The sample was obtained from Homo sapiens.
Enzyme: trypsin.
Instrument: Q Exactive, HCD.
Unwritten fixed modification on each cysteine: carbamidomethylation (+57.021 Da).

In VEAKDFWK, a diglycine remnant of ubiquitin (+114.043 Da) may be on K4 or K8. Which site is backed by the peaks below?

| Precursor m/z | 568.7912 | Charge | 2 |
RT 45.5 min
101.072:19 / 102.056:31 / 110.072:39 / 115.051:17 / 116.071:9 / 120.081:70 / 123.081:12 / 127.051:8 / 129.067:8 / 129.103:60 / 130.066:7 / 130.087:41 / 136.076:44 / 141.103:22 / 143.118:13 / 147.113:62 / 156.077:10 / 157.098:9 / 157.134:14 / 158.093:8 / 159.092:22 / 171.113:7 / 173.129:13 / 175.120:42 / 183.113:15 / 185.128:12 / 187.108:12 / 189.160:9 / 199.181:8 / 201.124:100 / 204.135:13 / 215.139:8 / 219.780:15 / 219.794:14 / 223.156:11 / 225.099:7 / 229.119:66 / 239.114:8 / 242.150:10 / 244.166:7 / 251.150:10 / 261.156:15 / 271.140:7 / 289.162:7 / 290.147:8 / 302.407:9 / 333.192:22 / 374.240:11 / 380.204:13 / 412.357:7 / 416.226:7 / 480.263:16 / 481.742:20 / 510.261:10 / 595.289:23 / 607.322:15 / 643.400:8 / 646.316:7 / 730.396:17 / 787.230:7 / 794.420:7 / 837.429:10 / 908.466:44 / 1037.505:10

The fragment evidence, y1 at 147.113, y2 at 333.192 and y4 at 595.289, agrees with K4 but not with K8. The location is K4: VEAK(gg)DFWK.

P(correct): 99%
Ions assigned: 147.11 (y1 +K) | 333.19 (y2 +W) | 480.26 (y3 +F) | 595.29 (y4 +D) | 837.43 (y5 +K(gg)) | 908.47 (y6 +A) | 1037.51 (y7 +E) | 229.12 (b2 +VE) | 129.10 (y1-H2O) | 130.09 (y1-NH3) | 201.12 (a2) | 102.06 (Imm-E) | 120.08 (Imm-F) | 159.09 (Imm-W)